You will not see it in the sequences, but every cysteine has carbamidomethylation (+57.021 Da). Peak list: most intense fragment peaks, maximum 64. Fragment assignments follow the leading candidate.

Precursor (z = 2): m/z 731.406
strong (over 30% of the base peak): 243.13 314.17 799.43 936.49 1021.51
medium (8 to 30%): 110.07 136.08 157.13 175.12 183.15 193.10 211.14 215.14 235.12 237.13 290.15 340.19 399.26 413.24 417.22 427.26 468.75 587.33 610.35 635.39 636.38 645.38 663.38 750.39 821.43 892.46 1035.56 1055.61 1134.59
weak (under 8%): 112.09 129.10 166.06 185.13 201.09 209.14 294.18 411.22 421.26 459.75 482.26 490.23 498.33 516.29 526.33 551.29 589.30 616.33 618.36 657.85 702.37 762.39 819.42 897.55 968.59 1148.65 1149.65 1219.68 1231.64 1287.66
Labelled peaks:
mz,ion
175.12,y1 +R
290.15,y2 +D
490.23,y4 +AE
589.30,y5 +V
799.43,y7 +PL
936.49,y8 +H
468.75,y8++
1035.56,y9 +V
1148.65,y10 +I
1219.68,y11 +A
610.35,y11++
243.13,b2 +LE
314.17,b3 +A
427.26,b4 +I
526.33,b5 +V
663.38,b6 +H
459.75,y8-H2O++
645.38,b6-H2O
215.14,a2
399.26,a4
498.33,a5
635.39,a6
157.13,int(AI-CO)
183.15,int(PL-CO)
185.13,int(AI)
201.09,int(EA)
209.14,int(VH-CO)
211.14,int(PL)
235.12,int(HP)
237.13,int(VH)
413.24,int(EAIV)
421.26,int(AIVH)
110.07,H immonium
112.09,R-NH3 immonium
1149.65,y10 isotope
Ranked matches:
#1 LEAIVHPLVAEDR | near certain
Intensity explained: 69%
Cleavages seen: 9 of 12
Protein match: Dephospho-CoA kinase (coaE, A1B5V4)
Position in protein: 82-94
Protein's organism: Paracoccus denitrificans
Observed mass: 1460.797 Da
Further peaks fit a co-eluting peptide: AGTPIEAAYAVGGGAR [z=2] - y5 417.22, y6 516.29, y7 587.33, y8 750.39, y9 821.43, y10 892.46, y11 1021.51, y12 1134.59, y13 1231.64

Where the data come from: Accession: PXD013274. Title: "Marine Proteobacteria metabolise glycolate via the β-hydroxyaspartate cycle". Derived from Paracoccus denitrificans PD1222. Recorded for this sample: strain: PD1222; material: cells; time: mid-exponential phase; extract: SDS lysate, tryptic peptides (SP3). Enzyme: trypsin. Mass spectrometer used: Q Exactive.